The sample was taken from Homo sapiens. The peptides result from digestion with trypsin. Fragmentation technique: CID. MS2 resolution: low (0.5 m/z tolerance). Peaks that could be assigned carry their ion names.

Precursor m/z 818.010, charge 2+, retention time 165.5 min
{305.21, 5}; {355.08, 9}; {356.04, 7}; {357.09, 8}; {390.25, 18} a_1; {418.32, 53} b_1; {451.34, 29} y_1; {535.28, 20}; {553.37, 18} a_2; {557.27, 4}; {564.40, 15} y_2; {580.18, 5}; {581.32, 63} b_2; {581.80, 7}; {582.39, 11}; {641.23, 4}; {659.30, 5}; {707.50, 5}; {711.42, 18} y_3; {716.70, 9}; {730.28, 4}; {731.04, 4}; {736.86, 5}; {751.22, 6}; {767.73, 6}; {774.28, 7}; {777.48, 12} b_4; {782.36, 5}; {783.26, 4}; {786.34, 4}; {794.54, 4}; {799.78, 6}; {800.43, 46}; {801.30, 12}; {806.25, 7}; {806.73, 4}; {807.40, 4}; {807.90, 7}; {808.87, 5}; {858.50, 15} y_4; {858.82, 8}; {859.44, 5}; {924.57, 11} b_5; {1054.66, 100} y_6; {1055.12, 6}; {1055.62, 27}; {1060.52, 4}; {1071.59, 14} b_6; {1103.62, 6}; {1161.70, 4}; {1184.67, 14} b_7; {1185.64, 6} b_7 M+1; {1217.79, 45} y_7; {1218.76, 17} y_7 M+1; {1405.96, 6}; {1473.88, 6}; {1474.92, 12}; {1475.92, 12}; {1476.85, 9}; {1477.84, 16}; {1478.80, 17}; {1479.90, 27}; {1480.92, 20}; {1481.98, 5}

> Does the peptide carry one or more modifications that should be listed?
The answer is yes: a TMTpro tag on the N-terminus and a TMTpro tag on K8.

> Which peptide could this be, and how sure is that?
[TMTpro]-LYPVFFLK[TMTpro] (prob. 99%)

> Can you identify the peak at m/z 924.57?
The ion b_5 gives the peak at m/z 924.57; it corresponds to the first 5 residues (LYPVF), charge 1+.

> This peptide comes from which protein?
PMS1 protein homolog 1 (PMS1, P54277), residues 291 to 298.

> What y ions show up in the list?
y1, y2, y3, y4, y6 and y7.